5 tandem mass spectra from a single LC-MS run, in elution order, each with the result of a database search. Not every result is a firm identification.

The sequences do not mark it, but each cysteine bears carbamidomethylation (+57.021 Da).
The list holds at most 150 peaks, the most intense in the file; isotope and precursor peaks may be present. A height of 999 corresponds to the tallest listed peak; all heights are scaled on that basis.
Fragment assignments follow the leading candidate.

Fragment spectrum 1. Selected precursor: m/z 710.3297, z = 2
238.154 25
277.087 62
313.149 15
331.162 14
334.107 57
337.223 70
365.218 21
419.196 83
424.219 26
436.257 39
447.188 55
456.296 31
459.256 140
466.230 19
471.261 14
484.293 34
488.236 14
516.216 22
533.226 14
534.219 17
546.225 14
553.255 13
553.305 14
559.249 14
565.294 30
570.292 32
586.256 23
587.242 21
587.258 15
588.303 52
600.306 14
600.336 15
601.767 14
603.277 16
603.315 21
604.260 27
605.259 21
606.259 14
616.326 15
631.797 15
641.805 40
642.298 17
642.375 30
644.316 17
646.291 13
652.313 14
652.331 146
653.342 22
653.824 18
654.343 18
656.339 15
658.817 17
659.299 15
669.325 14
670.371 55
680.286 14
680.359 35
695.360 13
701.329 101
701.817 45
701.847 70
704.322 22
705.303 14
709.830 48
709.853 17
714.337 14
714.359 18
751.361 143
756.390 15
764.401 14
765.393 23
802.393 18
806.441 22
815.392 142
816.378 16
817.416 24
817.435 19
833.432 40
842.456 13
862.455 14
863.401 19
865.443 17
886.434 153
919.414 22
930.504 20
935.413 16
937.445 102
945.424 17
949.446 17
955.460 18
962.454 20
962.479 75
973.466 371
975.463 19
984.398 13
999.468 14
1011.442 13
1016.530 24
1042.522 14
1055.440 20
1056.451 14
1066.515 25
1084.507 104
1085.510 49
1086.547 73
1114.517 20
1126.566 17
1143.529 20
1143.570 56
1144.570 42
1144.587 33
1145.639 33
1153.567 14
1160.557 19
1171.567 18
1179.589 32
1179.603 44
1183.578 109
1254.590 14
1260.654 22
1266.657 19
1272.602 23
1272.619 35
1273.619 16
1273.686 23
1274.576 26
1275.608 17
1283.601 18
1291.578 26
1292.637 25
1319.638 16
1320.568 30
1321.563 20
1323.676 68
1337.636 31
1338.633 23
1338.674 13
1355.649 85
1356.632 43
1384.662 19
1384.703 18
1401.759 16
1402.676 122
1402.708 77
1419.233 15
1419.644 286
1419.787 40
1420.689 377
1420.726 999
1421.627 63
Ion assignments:
365.218 y3+ +AFK
436.257 y4+ +A
565.294 y5+ +E
652.331 y6+ +S
815.392 y7+ +Y
886.434 y8+ +A
973.466 y9+ +S
1086.547 y10+ +L
1143.570 y11+ +G
1272.619 y12+ +E
277.087 b2+ +M[Oxidation]E
334.107 b3+ +G
447.188 b4+ +L
534.219 b5+ +S
984.398 b9+
1055.440 b10+ +A
955.460 y9-H2O+
1254.590 y12-H2O+
516.216 b5-H2O+
587.242 b6-H2O+
704.322 b7-CH4SO+
419.196 a4+
701.329 p-H2O++
701.817 p-NH3++
1419.644 p+
1056.451 b10+ 13C
1144.570 y11+ 13C
1273.619 y12+ 13C
Peptide call: M[Oxidation]EGLSAYSEAAFK - 99%
Probably co-isolated: IQLSDVQNVYNK, charge 2, m/z 710.88; its peaks: y3+ 424.219, y6+ 765.393, y9+ 1066.515, y10+ 1179.603

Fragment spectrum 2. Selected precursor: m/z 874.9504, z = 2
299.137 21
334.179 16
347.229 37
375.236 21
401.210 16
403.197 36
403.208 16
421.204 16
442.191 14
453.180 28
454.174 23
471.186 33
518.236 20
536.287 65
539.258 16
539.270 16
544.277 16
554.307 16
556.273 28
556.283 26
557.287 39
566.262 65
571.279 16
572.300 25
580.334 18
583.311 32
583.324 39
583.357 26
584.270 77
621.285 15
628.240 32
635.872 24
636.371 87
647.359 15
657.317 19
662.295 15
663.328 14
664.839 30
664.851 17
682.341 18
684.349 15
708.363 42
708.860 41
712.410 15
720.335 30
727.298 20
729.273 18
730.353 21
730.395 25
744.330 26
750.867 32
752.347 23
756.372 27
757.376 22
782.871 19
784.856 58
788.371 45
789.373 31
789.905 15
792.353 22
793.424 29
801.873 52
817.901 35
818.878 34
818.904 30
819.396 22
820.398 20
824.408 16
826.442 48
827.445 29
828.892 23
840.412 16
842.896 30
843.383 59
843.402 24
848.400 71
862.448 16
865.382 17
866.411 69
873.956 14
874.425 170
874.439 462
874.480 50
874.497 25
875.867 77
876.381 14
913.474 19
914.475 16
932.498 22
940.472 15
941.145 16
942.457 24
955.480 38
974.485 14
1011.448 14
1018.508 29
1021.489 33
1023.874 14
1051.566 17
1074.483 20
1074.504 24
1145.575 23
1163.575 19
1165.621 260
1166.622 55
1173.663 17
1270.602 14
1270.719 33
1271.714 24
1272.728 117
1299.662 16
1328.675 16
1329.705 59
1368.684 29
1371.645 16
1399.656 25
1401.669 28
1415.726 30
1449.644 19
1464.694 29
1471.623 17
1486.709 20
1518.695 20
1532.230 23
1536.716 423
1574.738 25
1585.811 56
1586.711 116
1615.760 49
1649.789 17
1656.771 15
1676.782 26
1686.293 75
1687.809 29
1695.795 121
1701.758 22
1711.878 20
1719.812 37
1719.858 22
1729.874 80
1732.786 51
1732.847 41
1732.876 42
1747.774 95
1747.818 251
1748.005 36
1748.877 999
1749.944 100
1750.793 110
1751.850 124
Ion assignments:
518.236 y4+
730.395 y6+ +LV
720.335 y12++
1536.716 y13+ +P
1649.789 y14+ +L
580.334 b6+
1574.738 b14+
1518.695 y13-H2O+
1585.811 y14-CH4SO+
1328.675 b12-NH3+
866.411 p-NH3++
1748.877 p+
Peptide call: VLPGNVM[Oxidation]YELVNNDR - 60%

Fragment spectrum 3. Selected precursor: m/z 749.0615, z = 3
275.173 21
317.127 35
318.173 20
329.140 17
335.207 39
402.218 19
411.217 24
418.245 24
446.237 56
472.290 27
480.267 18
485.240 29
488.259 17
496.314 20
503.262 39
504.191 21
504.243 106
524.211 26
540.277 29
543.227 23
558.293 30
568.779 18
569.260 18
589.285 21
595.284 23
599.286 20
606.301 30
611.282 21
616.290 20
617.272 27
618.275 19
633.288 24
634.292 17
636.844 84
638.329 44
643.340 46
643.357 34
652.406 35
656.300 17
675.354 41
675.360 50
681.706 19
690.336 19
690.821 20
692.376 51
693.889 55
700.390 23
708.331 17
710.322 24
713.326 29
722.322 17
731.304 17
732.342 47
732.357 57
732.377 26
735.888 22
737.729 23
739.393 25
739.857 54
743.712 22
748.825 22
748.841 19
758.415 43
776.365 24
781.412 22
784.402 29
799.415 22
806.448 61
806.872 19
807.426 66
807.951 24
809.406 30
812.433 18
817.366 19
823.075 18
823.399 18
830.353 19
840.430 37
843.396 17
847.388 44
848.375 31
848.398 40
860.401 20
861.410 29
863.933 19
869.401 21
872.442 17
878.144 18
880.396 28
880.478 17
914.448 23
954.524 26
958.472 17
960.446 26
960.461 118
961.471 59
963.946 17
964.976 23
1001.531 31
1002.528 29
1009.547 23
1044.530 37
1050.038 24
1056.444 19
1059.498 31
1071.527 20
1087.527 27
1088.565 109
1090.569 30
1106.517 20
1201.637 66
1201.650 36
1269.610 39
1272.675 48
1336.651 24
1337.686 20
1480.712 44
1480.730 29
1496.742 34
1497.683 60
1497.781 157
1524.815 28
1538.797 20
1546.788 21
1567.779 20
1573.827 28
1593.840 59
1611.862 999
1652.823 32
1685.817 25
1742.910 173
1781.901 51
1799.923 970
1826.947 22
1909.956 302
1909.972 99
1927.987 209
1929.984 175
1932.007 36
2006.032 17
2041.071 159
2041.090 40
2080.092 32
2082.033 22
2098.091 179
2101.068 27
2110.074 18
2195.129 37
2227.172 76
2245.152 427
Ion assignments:
275.173 y2+ +QK
504.243 y4+ +ND
732.357 y6+ +EV
847.388 y7+ +D
960.461 y8+ +I
1088.565 y9+ +K
1201.637 y10+ +L
1272.675 y11+ +A
636.844 y11++
1611.862 y14+ +PEI
806.448 y14++
1742.910 y15+ +M
1799.923 y16+ +G
1927.987 y17+ +Q
2041.071 y18+ +L
2098.091 y19+ +G
446.237 b4+
503.262 b5+ +G
860.401 b8+ +MPE
1044.530 b10+ +IA
643.357 b12++ +LK
1050.038 b19++
830.353 y7-NH3+
1071.527 y9-NH3+
1497.781 y13-NH3+
1593.840 y14-H2O+
1781.901 y16-H2O+
1909.972 y17-H2O+
2080.092 y19-H2O+
616.290 b6-H2O+
617.272 b6-NH3+
2082.033 b19-NH3+
418.245 a4+
2245.152 p+
317.127 int QGM
652.406 int PEIALK
618.275 b6-NH3+ 13C
848.398 y7+ 13C
961.471 y8+ 13C
Peptide call: FGLQGMPEIALKIDEVNDQK - 99%

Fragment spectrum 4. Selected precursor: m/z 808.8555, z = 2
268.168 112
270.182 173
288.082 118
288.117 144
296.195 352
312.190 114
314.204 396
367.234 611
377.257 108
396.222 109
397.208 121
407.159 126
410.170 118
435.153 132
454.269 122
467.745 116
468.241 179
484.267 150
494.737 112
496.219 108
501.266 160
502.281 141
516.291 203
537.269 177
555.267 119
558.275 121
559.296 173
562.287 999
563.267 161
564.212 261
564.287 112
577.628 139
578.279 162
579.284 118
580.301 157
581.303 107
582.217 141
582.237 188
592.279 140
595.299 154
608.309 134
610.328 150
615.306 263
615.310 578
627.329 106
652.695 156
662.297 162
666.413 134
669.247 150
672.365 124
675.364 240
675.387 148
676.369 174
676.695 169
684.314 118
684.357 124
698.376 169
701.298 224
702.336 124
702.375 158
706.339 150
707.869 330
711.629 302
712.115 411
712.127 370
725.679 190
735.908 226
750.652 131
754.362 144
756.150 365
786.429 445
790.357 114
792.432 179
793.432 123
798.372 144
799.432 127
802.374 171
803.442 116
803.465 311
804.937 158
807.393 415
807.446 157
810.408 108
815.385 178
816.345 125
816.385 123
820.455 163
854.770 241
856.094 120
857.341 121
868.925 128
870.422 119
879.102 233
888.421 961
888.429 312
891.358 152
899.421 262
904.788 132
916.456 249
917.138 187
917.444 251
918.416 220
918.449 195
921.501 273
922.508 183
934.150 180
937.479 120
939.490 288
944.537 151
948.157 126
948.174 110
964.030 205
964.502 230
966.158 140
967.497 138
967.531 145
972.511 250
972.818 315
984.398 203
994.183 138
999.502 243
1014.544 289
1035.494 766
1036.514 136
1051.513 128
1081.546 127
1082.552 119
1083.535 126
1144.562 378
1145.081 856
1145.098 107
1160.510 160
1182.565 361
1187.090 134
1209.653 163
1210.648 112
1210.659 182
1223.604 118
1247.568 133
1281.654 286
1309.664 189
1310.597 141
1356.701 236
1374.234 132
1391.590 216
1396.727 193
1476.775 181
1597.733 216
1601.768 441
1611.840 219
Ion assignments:
501.266 y5+
615.310 y7+ +GG
888.421 y9+ +SW
1035.494 y10+ +F
1182.565 y11+ +F
288.082 b3+ +GDD
435.153 b4+ +F
582.217 b5+ +F
870.422 y9-H2O+
564.212 b5-H2O+
984.398 b8-H2O+
407.159 a4+
Peptide call: GDDFFFSWGGGPAEK - 90%
Probably co-isolated: LVTAPLANGTFNTQDLTLFKDYKLPSSSGK, charge 4, m/z 807.43; its peaks: y6+ 562.287, y7+ 675.364, y8+ 803.465, y10+ 1081.546, y11+ 1209.653

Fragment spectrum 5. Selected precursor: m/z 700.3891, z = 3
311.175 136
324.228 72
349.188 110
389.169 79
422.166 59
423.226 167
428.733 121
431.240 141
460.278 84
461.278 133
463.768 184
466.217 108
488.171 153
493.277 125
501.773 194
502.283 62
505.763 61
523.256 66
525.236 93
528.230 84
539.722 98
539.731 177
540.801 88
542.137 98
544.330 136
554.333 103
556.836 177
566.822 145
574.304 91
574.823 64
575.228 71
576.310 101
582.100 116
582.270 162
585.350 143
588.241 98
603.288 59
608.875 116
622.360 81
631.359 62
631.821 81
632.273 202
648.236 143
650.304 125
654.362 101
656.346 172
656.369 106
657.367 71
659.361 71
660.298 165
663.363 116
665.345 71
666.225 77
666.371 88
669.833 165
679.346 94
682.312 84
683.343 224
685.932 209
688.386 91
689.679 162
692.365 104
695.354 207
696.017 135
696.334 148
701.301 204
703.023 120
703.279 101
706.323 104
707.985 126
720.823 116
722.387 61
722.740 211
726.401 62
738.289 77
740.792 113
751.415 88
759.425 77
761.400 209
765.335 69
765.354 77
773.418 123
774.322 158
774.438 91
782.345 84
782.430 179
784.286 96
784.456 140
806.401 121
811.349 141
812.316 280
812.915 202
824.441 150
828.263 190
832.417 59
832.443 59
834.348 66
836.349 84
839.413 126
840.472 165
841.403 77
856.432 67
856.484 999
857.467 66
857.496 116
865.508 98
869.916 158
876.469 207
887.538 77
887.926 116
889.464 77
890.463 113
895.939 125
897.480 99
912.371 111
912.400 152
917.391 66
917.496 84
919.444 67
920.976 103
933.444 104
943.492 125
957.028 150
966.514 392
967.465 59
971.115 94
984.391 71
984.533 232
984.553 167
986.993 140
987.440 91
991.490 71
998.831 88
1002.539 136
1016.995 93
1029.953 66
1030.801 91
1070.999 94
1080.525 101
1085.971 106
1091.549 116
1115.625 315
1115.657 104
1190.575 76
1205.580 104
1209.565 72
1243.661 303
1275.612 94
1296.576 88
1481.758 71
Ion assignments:
460.278 y4+
688.386 y6+ +ID
759.425 y7+ +A
856.484 y8+ +P
984.533 y9+ +Q
349.188 b3+ +YGK
761.400 b7+
889.464 b8+ +Q
1002.539 b9+ +L
501.773 b9++
1115.625 b10+ +I
966.514 y9-H2O+
540.801 y10-NH3++
Peptide call: YGKLPMAQLIQPAIDLAEK - 90%

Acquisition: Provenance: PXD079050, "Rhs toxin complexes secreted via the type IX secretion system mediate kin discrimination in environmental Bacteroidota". The sample under study is from Chryseobacterium nematophagum. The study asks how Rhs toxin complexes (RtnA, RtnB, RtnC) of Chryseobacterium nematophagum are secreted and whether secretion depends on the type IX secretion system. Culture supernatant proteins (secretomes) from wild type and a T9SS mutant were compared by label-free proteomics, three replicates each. Overnight culture supernatants were filtered and proteins precipitated with TCA, then digested with trypsin by FASP. Peptides were run by nanoLC on a C18 Aurora column coupled to a timsTOF HT in DDA-PASEF mode. The sample: material: culture supernatant (secreted proteins); time: overnight culture; extract: TCA precipitation. The enzyme used for digestion was trypsin. MS instrument: timsTOF HT.